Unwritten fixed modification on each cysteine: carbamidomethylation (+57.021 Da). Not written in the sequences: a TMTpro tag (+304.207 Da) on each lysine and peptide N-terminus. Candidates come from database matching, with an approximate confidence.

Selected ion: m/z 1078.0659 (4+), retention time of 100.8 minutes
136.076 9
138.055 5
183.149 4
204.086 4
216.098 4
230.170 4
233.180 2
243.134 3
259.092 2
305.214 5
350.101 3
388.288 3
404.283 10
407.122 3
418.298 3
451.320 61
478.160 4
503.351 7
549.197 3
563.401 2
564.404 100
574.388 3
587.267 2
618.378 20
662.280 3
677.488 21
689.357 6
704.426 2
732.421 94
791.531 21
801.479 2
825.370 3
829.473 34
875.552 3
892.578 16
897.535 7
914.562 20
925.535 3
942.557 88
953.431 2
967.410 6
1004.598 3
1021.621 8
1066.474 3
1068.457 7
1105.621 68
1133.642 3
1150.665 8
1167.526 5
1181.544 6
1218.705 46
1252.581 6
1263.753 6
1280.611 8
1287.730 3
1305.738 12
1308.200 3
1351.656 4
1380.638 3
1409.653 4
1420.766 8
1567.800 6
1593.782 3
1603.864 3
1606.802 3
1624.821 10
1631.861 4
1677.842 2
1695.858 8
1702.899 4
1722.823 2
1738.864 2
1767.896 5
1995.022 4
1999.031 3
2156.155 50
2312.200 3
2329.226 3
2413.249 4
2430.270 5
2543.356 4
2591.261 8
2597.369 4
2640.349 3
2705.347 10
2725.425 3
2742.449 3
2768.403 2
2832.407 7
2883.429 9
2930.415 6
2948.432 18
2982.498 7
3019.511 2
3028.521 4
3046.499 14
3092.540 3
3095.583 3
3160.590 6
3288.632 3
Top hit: VVDNPIYLSDM(ox)GAALTGAESHELQDVLEETNILK, 99%
Calculated mass: 4308.2332 Da
Precursor mass error: +0.3 ppm
Explained intensity: 78%
Cleavages seen: 26 of 33
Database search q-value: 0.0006
Taxon: Rattus norvegicus
Precursor neutral mass: 4308.234 Da
Order taken from the database: G17-E22, L23-Q24, D25-V26
Assignments: 136.076 imm Y, 216.098 internal-TN, 243.134 internal-EL, 259.092 internal-EE, 305.214 tag ion, 350.101 internal-SDM(ox), 404.283 b1, 407.122 internal-SDM(ox)G, 451.320 y1, 503.351 b2, 564.404 y2, 618.378 b3, 677.488 y3, 704.426 a4, 732.421 b4, 791.531 y4, 801.479 a5, 829.473 b5, 875.552 y5-NH3, 892.578 y5, 914.562 a6, 925.535 b6-NH3, 942.557 b6, 1004.598 y6-NH3, 1021.621 y6, 1105.621 b7, 1133.642 y7-NH3, 1150.665 y7, 1218.705 b8, 1263.753 y8, 1287.730 b9-H2O, 1305.738 b9, 1420.766 b10, 1567.800 b11, 1606.802 b12-H2O, 1624.821 b12, 1631.861 b13-CH4SO, 1677.842 b13-H2O, 1695.858 b13, 1702.899 b14-CH4SO, 2312.200 y18-NH3, 2329.226 y18, 2413.249 y19-NH3, 2430.270 y19, 2543.356 y20, 2591.261 b22, 2597.369 y21-NH3, 2640.349 b23-CH4SO, 2725.425 y23-NH3, 2742.449 y23, 2768.403 b24-CH4SO, 2832.407 b24, 2883.429 b25-CH4SO, 2930.415 b25-NH3, 2982.498 b26-CH4SO, 3046.499 b26, 3095.583 b27-CH4SO, 3288.632 b28

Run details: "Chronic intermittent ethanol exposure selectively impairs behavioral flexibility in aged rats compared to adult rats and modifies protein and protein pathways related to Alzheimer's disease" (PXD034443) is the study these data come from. Source species: Rattus norvegicus. The sample: material: hippocampus; time: aged (70 weeks old at start); tmt mix: ethanol gavage and water gavage rats; fraction: 19. Cleaved with trypsin. Acquisition instrument: Q Exactive HF.